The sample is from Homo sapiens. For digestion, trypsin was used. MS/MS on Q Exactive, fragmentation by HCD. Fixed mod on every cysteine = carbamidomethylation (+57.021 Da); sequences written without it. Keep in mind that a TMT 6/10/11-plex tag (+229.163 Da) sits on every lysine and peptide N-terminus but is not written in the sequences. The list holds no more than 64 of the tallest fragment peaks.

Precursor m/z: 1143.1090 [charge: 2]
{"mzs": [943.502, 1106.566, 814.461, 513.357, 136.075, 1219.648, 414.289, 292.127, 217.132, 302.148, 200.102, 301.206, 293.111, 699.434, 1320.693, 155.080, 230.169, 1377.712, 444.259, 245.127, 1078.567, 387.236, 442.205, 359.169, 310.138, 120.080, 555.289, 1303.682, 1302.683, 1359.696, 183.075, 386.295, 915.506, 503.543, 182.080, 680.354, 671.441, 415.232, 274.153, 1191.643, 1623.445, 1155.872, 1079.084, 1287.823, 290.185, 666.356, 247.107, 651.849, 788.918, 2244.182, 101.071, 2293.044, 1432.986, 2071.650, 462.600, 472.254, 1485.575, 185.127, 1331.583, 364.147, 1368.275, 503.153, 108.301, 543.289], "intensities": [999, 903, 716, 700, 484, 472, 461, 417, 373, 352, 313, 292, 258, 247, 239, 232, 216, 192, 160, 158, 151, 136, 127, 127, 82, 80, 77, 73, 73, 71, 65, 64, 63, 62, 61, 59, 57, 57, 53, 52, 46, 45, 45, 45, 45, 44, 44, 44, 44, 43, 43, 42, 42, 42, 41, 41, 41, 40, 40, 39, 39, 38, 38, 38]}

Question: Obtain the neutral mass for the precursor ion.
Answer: The m/z less the proton mass (1.00728), all multiplied by 2, is 2284.203 Da.

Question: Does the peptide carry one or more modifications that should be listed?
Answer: No, none.

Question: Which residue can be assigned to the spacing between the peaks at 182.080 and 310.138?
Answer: It works out to 128.058, which fits glutamine (Q) (residue mass 128.059).

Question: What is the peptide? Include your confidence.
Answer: AIVWDEYLTGPFGLIAQY
Posterior probability: 0.99
Lower-ranked matches: nothing close

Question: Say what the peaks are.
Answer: b6 = 943.502, b7 = 1106.566, b5 = 814.461, b3 = 513.357, Imm-Y = 136.075, b8 = 1219.648, b2 = 414.289, y2-H2O = 292.127, internal PF-CO = 217.132, internal GPF = 302.148, internal AQ = 200.102, b1 = 301.206, y2-NH3 = 293.111, b4 = 699.434, b9 = 1320.693, internal GP = 155.080, tag ion = 230.169, b10 = 1377.712, internal PF = 245.127, a7 = 1078.567, internal GPFG = 359.169, y2 = 310.138, Imm-F = 120.080, b9-H2O isotope = 1303.682, b9-H2O = 1302.683, b10-H2O = 1359.696, a2 = 386.295, a6 = 915.506, y1 = 182.080, a4 = 671.441, internal PFGL = 415.232, Imm-Q = 101.071, internal IA = 185.127, y3-NH3 = 364.147

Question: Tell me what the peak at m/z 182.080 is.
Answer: Assignment for m/z 182.080: y1, i.e. the last residue (Y), charge 1+.

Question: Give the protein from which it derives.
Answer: Vacuolar protein sorting-associated protein 33A (VPS33A, Q96AX1), residues 35 to 52.